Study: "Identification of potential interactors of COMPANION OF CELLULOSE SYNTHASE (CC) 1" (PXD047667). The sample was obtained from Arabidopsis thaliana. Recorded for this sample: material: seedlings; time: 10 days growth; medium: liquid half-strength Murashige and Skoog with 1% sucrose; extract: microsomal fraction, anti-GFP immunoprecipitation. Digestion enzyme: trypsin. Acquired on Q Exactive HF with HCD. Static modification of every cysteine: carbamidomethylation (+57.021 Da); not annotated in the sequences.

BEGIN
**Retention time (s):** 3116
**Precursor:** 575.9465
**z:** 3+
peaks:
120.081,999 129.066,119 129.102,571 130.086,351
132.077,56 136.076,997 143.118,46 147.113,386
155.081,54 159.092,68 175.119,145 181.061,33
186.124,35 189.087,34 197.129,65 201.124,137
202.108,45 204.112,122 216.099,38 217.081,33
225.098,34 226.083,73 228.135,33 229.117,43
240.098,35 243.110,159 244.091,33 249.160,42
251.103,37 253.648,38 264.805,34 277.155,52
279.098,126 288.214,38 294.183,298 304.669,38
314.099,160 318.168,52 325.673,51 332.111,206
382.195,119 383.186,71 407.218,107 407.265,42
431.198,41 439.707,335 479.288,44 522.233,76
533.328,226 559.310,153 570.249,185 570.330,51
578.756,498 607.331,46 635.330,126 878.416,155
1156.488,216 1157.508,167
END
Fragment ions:
147.113: y1+
294.183: y2+
407.265: y3+
570.330: y4+
407.218: b3+
204.112: b3++
253.648: b4++
635.330: b5+
318.168: b5++
382.195: b6++
878.416: b7+
439.707: b7++
1156.488: b9+
578.756: b9++
129.102: y1-H2O+
130.086: y1-NH3+
277.155: y2-NH3+
431.198: b7-NH3++
570.249: b9-NH3++
607.331: a5+
201.124: internal VE-CO
216.099: internal QD-CO
229.117: internal VE
244.091: internal QD
251.103: internal DY-CO
279.098: internal DY
120.081: immonium F
136.076: immonium Y
Proposed peptides: {"[Acetyl]-AHRVEQDYDYLFK": 0.99}
Precursor error: +1.1 ppm
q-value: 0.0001
Measured neutral mass: 1724.818 Da